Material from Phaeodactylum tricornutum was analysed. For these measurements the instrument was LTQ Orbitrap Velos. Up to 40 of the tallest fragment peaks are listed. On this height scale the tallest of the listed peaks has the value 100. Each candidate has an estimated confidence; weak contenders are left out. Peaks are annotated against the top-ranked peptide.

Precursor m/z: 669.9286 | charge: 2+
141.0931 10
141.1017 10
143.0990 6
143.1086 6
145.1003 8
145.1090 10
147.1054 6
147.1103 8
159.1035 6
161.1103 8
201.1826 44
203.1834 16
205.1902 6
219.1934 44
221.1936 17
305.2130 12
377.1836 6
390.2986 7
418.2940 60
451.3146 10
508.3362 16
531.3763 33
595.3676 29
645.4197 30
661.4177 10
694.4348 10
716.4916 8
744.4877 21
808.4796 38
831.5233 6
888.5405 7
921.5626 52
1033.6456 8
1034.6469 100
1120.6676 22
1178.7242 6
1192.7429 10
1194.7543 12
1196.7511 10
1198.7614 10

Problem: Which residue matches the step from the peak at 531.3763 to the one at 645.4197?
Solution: Here the gap is 114.0434, a match for asparagine (N) with its residue mass of 114.0429.

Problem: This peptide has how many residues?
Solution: Number of residues: 7.

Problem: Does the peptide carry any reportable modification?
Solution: Yes, the peptide is modified: an iTRAQ 8-plex tag on the N-terminus and an iTRAQ 8-plex tag on K7.

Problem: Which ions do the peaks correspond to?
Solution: 451.31: y1+; 508.34: y2+; 595.37: y3+; 694.43: y4+; 808.48: y5+; 921.56: y6+; 418.29: b1+; 531.38: b2+; 645.42: b3+; 744.49: b4+; 831.52: b5+; 888.54: b6+; 390.30: a1+; 716.49: a4+; 661.42: prec-NH3++; 305.21: intact tag

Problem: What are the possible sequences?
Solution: (itraq8)-LINVSGK(itraq8), 99%

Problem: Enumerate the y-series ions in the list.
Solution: y1, y2, y3, y4, y5 and y6.

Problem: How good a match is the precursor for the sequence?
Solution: Referenced to the computed m/z of 669.9319, the error is -4.9 ppm.

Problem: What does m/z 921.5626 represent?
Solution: Assignment for m/z 921.5626: y6+, i.e. the last 6 residues (INVSGK), charge 1+.

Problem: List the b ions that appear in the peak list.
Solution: b1, b2, b3, b4, b5 and b6.